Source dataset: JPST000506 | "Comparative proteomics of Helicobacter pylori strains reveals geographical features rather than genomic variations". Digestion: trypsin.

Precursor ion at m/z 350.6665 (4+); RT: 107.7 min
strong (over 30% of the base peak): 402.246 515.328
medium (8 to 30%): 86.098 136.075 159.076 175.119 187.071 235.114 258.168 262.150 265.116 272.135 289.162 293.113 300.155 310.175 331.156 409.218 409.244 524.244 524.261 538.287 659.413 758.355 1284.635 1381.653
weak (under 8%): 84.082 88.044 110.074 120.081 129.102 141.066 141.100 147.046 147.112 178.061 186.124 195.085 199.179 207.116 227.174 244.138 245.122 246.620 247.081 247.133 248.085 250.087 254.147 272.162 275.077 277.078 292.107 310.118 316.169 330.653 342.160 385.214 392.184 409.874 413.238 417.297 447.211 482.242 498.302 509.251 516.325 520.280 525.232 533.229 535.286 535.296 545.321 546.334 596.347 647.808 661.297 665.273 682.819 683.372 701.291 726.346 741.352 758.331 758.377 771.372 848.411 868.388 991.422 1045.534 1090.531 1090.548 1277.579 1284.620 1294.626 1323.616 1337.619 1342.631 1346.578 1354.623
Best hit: DGHFK[Carbamidomethyl]PHDFSR (prob. 45%); or [Carbamidomethyl]-DGHFKPHDFSR (prob. 20%); or DGH[Carbamidomethyl]FKPHDFSR (prob. 10%); or none of these (prob. 25%)
Peak assignments for the first candidate:
- 409.22: y3
- 758.36: y6
- 262.15: y2
- 524.24: y4
- 175.12: y1
- 331.16: y5++
- 661.30: y5
- 110.07: immonium H
- 120.08: immonium F
- 409.87: y9+++
- 310.12: b3
- 245.12: y2-NH3
- 1090.55: y8
- 1284.62: y10
- 292.11: b3-H2O
- 991.42: b8
- 244.14: y2-H2O